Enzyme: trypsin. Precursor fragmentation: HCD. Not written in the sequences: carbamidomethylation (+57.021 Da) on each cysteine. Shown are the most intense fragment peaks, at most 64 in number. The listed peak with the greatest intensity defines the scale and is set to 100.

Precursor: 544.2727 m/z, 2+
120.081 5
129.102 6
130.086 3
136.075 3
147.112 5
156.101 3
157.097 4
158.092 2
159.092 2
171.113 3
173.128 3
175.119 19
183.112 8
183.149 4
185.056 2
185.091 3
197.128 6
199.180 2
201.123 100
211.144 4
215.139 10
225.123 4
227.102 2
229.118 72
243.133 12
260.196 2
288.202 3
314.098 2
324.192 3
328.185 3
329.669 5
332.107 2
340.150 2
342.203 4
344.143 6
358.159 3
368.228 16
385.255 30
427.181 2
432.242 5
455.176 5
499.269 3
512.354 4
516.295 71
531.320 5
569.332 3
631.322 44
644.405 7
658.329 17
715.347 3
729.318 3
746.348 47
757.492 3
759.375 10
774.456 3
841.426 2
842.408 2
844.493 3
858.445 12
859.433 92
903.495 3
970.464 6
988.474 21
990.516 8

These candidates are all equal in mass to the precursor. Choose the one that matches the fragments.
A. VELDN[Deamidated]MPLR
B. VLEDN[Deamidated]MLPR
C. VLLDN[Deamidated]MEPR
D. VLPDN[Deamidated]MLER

VELDN[Deamidated]MPLR, candidate A.

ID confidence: 99%
Ion assignments: 158.092 -> y1-NH3; 175.119 -> y1; 183.149 -> internal PL-CO; 201.123 -> a2; 211.144 -> internal PL; 215.139 -> internal EL-CO; 225.123 -> internal EL-H2O; 229.118 -> b2; 243.133 -> internal EL; 288.202 -> y2; 324.192 -> b3-H2O; 340.150 -> internal ELD-H2O; 342.203 -> b3; 344.143 -> internal LDN[Deamidated]; 358.159 -> internal ELD; 368.228 -> y3-NH3; 385.255 -> y3; 499.269 -> y4-NH3; 516.295 -> y4; 631.322 -> y5; 729.318 -> y6-NH3; 746.348 -> y6; 841.426 -> y7-H2O; 842.408 -> y7-NH3; 859.433 -> y7; 970.464 -> y8-H2O; 988.474 -> y8